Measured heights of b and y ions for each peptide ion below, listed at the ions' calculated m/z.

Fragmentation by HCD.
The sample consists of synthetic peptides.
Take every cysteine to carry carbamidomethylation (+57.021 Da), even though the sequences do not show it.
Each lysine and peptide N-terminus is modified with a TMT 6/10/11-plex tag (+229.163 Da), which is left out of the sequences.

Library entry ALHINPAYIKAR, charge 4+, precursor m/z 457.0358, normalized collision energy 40
1047.651;3.0 "y7"
950.598;6.0 "y6"
879.561;8.0 "y5"
875.530;2.0 "b6"
778.477;1.0 "b5"
716.498;3.0 "y4"
664.434;2.0 "b4"
637.893;2.0 "y9^2"
603.414;3.0 "y3"
581.351;11.0 "y8^2"
551.350;44.0 "b3"
524.329;44.0 "y7^2"
475.803;14.0 "y6^2"
440.284;10.0 "y5^2"
438.269;2.0 "b6^2"
414.291;100.0 "b2"
389.742;7.0 "b5^2"
358.753;3.0 "y4^2"
332.721;2.0 "b4^2"
302.211;9.0 "y3^2"
301.207;56.0 "b1"
276.179;21.0 "b3^2"
246.156;3.0 "y2"
175.119;13.0 "y1"

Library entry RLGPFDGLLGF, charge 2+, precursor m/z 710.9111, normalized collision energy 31
1255.736;3.0 "b10"
1198.715;7.0 "b9"
1085.630;22.0 "b8"
972.546;9.0 "b7"
915.525;12.0 "b6"
865.445;1.0 "y8"
800.498;2.0 "b5"
628.372;36.0 "b10^2"
599.861;61.0 "b9^2"
556.377;1.0 "b3"
543.319;55.0 "b8^2"
506.297;2.0 "y5"
499.355;1.0 "b2"
486.777;14.0 "b7^2"
458.266;100.0 "b6^2"
400.753;1.0 "b5^2"
386.271;3.0 "b1"
336.192;4.0 "y3"
223.108;9.0 "y2"
166.086;8.0 "y1"

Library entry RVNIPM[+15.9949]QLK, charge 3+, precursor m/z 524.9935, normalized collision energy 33
861.507;20.0 "y5"
764.454;10.0 "y4"
712.467;40.0 "b4"
617.418;60.0 "y3"
599.383;20.0 "b3"
542.810;20.0 "b7^2"
489.360;90.0 "y2"
478.781;20.0 "b6^2"
431.257;80.0 "y5^2"
405.263;40.0 "b5^2"
376.276;100.0 "y1"
356.737;40.0 "b4^2"
300.195;40.0 "b3^2"

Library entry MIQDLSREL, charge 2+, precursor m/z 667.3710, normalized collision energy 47
973.531;5.0 "y8"
917.496;6.0 "b6"
860.447;10.0 "y7"
830.464;9.0 "b5"
732.389;4.0 "y6"
717.380;100.0 "b4"
617.362;47.0 "y5"
602.353;23.0 "b3"
537.302;2.0 "b7^2"
504.278;40.0 "y4"
474.295;43.0 "b2"
417.246;8.0 "y3"
361.211;82.0 "b1"
261.145;2.0 "y2"
132.102;8.0 "y1"

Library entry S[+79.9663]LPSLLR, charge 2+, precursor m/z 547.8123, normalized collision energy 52
698.456;3.0 "y6"
585.372;14.0 "y5"
510.253;2.0 "b2"
488.319;4.0 "y4"
401.287;5.0 "y3"
397.169;12.0 "b1"
293.190;1.0 "y5^2"
288.203;10.0 "y2"
175.119;100.0 "y1"

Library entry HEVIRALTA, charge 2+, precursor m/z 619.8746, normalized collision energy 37
872.520;100.0 "y8"
743.477;55.6 "y7"
708.424;44.4 "b4"
644.409;22.2 "y6"
595.340;66.7 "b3"
575.351;33.3 "b8^2"
531.325;22.2 "y5"
524.827;55.6 "b7^2"
496.272;77.8 "b2"
468.285;33.3 "b6^2"
432.766;66.7 "b5^2"
367.229;66.7 "b1"
354.716;11.1 "b4^2"
191.103;55.6 "y2"

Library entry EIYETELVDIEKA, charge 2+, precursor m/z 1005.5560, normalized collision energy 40
1563.799;1.0 "b11"
1538.815;2.0 "y11"
1434.757;1.0 "b10"
1375.752;2.0 "y10"
1321.672;12.0 "b9"
1246.709;4.0 "y9"
1206.646;4.0 "b8"
1145.661;3.0 "y8"
1107.577;13.0 "b7"
1016.619;5.0 "y7"
994.493;30.0 "b6"
961.032;1.0 "b12^2"
903.535;7.0 "y6"
865.450;14.0 "b5"
804.466;13.0 "y5"
764.403;26.0 "b4"
689.440;27.0 "y4"
635.360;26.0 "b3"
576.355;16.0 "y3"
472.297;49.0 "b2"
447.313;31.0 "y2"
359.213;100.0 "b1"

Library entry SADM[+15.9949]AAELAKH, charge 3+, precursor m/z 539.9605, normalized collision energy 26
1105.540;2.0 "b9"
1034.503;5.0 "b8"
921.419;28.0 "b7"
826.498;15.0 "y5"
792.376;12.0 "b6"
731.902;100.0 "b10^2"
721.339;23.0 "b5"
697.456;20.0 "y4"
650.302;15.0 "b4"
584.372;55.0 "y3"
558.308;13.0 "y8^2"
513.335;53.0 "y2"
503.266;18.0 "b3"
484.790;3.0 "y7^2"
449.271;8.0 "y6^2"
413.753;15.0 "y5^2"
388.239;1.0 "b2"
349.232;45.0 "y4^2"
292.690;27.0 "y3^2"
257.171;14.0 "y2^2"
156.077;84.0 "y1"

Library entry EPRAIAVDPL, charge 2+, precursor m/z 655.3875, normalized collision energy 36
1081.620;5.0 "b8"
966.593;1.0 "b7"
951.562;2.0 "y9"
867.525;2.0 "b6"
589.840;2.0 "b9^2"
541.314;100.0 "b8^2"
483.800;4.0 "b7^2"
434.266;5.0 "b6^2"
398.748;1.0 "b5^2"
359.213;10.0 "b1"
344.182;3.0 "y3"
229.155;17.0 "y2"

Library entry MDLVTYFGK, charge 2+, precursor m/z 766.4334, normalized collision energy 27
1171.656;19.0 "y8"
1156.591;5.0 "b8"
1099.570;17.0 "b7"
1056.629;52.0 "y7"
952.501;19.0 "b6"
943.545;25.0 "y6"
844.477;70.0 "y5"
789.438;28.0 "b5"
743.429;36.0 "y4"
688.390;70.0 "b4"
589.322;41.0 "b3"
580.366;40.0 "y3"
476.238;100.0 "b2"
433.297;37.0 "y2"
376.276;13.0 "y1"
361.211;27.0 "b1"

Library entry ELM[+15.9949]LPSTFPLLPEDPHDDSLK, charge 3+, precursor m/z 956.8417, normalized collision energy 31
1828.960;6.0 "b14"
1704.901;5.0 "y13"
1607.848;2.0 "y12"
1494.764;6.0 "y11"
1487.838;16.0 "b11"
1381.680;75.0 "y10"
1374.754;13.0 "b10"
1284.627;6.0 "y9"
1261.670;1.0 "b9"
1164.617;47.0 "b8"
1155.584;8.0 "y8"
1069.054;2.0 "y17^2"
1040.557;70.0 "y7"
1017.549;20.0 "b7"
943.505;10.0 "y6"
926.488;3.0 "y14^2"
916.501;7.0 "b6"
852.954;15.0 "y13^2"
829.469;2.0 "b5"
806.446;29.0 "y5"
747.885;15.0 "y11^2"
732.416;52.0 "b4"
691.344;67.0 "y10^2"
642.817;2.0 "y9^2"
619.332;15.0 "b3"
578.296;6.0 "y8^2"
576.392;21.0 "y3"
520.782;100.0 "y7^2"
489.360;7.0 "y2"
472.256;22.0 "y6^2"
376.276;19.0 "y1"
359.213;6.0 "b1"